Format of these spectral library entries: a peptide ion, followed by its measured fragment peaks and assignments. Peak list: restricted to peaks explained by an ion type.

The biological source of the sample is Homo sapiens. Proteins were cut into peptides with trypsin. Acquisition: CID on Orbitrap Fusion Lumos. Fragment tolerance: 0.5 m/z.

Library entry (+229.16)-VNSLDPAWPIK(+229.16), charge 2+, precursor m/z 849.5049
329.31 3 b1
376.31 12 y1
443.35 3 b2
489.40 2 y2
530.43 5 b3
586.48 42 y3
587.48 2 y3 M+1
615.41 4 a4
643.48 7 b4
741.43 2 b5-NH3
758.51 100 b5
759.53 3 b5 M+1
772.56 11 y4
926.61 10 b7
940.67 84 y6
941.65 4 y6 M+1
1055.70 7 y7
1084.66 7 a8
1112.73 21 b8
1168.72 6 y8
1255.87 2 y9
1322.82 7 b10
1369.86 5 y10
Confidence: 99%

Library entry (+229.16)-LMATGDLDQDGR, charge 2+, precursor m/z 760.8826
232.18 27 y2
315.34 8 a1
343.28 20 b1
457.24 8 y4-H2O
458.23 9 y4-NH3
474.37 23 b2
475.30 54 y4
517.38 4 a3
545.38 19 b3
546.46 8 b3 M+1
590.28 7 y5
646.53 16 b4
703.44 93 y6 or b5
752.09 21 parent-H2O^2+
818.55 100 y7 or b6
875.48 14 y8
931.56 13 b7
976.52 20 y9
1046.65 98 b8
1047.57 28 y10
1161.54 6 y11-NH3
1174.68 8 b9
1178.59 39 y11
1289.72 90 b10
1346.67 5 b11
Confidence: 99%

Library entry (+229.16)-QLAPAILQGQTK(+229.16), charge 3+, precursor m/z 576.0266
376.33 85 y1
377.46 14 y1 M+1
395.75 15 y5^2+
412.34 57 b6^2+
443.36 14 a2 or y6-H2O^2+
452.31 13 y6^2+
468.87 88 b7^2+
477.34 41 y2
542.37 20 b3
543.42 8 b3 M+1
561.39 57 b9^2+
570.05 32 parent-H2O^3+
587.42 13 y3-H2O
605.44 18 y3
625.37 7 b10^2+
644.40 32 y4-H2O
662.45 68 y4
663.30 9 y4 M+1
666.99 21 b11-H2O^2+
675.95 100 b11^2+
710.51 17 b5
772.52 11 y5-H2O
790.53 14 y5
823.59 70 b6
824.58 9 b6 M+1
936.69 25 b7
1064.66 9 b8
Confidence: 99%

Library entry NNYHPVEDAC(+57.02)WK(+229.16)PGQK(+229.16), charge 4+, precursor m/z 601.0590
329.89 45 y4^2+
376.34 7 y1
504.44 4 y2
508.60 19 y5^2+
520.92 9 b9^2+
529.27 4 b4
561.43 6 y3
562.37 2 y3 M+1
582.28 100 b12^3+
658.45 56 y4
659.39 23 y4 M+1
681.66 12 y7^2+
694.15 10 b11^2+
725.38 7 b6
872.42 14 b12^2+
1040.44 4 b9
1041.45 2 b9 M+1
Confidence: 99%